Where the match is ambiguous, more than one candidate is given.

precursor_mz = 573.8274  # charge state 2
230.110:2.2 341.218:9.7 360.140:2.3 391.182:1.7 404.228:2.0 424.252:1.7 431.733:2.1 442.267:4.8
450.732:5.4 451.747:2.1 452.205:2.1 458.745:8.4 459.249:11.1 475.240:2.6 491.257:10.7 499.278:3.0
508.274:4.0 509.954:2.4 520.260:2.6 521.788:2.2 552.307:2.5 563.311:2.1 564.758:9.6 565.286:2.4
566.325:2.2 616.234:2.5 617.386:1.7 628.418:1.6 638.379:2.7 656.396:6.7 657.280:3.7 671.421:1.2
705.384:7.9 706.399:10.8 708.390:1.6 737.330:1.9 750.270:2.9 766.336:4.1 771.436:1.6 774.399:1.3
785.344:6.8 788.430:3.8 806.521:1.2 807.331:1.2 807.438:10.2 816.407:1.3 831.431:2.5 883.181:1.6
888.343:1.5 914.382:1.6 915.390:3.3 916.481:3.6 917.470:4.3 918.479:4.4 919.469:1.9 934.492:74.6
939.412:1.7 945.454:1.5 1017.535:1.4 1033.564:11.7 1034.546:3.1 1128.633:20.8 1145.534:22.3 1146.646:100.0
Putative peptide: IVQTK[+86.0368]STQR (90%)
Modifications: hydroxyisobutyrylation on K5
Calculated mass: 1145.6404 Da
Explained intensity: 59%
Bonds covered: 6 of 8
Source protein: Sugar transporter SWEET1 (Slc50a1, Q9CXK4)
Species: Mus musculus
Observed mass: 1145.640 Da
Residues whose order the peaks leave open: T7-R9
Peak identities: 341.22 (b3) | 404.23 (y3) | 424.25 (b4-18) | 442.27 (b4) | 458.75 (y7-18^2+) | 491.26 (y4) | 508.27 (y8-18^2+) | 638.38 (b5-18) | 656.40 (b5) | 705.38 (y5) | 788.43 (y6-18) | 916.48 (y7-18) | 917.47 (y7-17) | 918.48 (y7-17 13C) | 934.49 (y7) | 1033.56 (y8) | 1146.65 (precursor)

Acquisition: Sample from Mus musculus. Recorded for this sample: material: kidney. Proteins were subjected to digestion with trypsin. Spectra were acquired on timsTOF Pro. Fragment peaks have been charge-reduced to 1+ wherever their charge could be determined.